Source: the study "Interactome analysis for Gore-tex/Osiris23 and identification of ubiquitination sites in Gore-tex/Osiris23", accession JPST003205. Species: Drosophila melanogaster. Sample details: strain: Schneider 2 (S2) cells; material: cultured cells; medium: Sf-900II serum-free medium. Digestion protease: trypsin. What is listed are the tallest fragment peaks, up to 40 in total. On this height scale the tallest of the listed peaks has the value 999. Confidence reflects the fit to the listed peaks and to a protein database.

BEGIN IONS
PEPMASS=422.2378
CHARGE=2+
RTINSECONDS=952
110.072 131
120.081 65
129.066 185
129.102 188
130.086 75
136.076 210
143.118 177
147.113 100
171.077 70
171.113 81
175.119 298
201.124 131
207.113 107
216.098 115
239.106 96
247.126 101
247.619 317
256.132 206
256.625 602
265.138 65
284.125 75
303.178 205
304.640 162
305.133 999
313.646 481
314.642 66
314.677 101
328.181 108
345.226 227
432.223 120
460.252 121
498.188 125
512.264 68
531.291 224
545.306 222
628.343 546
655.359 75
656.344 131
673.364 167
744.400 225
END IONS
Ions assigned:
* 143.118 = a2
* 171.113 = b2
* 175.119 = y1
* 303.178 = y2
* 328.181 = y5-H2O^2
* 432.223 = y3
* 545.306 = y4
* 655.359 = y5-H2O
* 656.344 = y5-NH3
* 673.364 = y5
* 744.400 = y6
First choice: VAQLEQR 99%
Modifications: none | Molecular formula: C35H62N12O12 | Calculated mass: 842.4610 Da | Explained intensity: 23% | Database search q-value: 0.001 | Protein: CIN85 and CD2AP related, isoform J (cindr, A0A0B4KI34) | Residues: 889-895 | Observed mass: 842.461 Da | Order not shown by the fragments: none